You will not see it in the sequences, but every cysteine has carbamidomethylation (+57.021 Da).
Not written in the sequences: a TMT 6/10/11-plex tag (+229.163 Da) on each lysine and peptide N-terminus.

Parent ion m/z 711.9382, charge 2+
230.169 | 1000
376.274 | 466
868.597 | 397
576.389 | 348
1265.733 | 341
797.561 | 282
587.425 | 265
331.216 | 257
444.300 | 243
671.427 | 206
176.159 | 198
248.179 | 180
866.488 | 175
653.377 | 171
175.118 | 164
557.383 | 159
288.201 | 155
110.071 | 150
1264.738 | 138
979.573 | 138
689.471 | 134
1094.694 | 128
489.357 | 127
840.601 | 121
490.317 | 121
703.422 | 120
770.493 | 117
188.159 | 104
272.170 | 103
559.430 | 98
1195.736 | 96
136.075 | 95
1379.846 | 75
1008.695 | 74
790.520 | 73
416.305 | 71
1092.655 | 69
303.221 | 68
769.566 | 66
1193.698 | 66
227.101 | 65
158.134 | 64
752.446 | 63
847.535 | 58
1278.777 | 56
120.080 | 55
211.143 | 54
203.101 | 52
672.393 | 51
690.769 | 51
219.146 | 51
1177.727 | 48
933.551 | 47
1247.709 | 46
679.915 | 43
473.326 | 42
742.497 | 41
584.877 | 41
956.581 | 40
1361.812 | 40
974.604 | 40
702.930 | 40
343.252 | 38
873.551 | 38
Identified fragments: [(230.169, "whole tag"), (376.274, "y1"), (331.216, "b1"), (444.300, "b2"), (671.427, "b4"), (866.488, "y5"), (653.377, "y3"), (557.383, "b3"), (979.573, "y6"), (490.317, "y2"), (703.422, "precursor-NH3++"), (770.493, "b5"), (136.075, "imm. Y"), (416.305, "a2"), (1092.655, "y7"), (303.221, "a1"), (752.446, "y4"), (933.551, "b6"), (742.497, "a5"), (702.930, "precursor-H2O++")]
Rank 1: TIINVYNK - very high
Formula: C60[13C]8H113N13[15N]2O17; Intensity explained: 43%; Bond coverage: 7 of 7; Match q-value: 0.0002; Protein match: Hflx-type G domain-containing protein (NEMVEDRAFT_v1g198618, A7RKY6); Residues: 405-412

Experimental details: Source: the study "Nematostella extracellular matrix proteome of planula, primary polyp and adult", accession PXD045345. Material from Nematostella vectensis was analysed. Recorded for this sample: material: decellularized mesoglea (extracellular matrix). The digestion used trypsin. For these measurements the instrument was Q Exactive.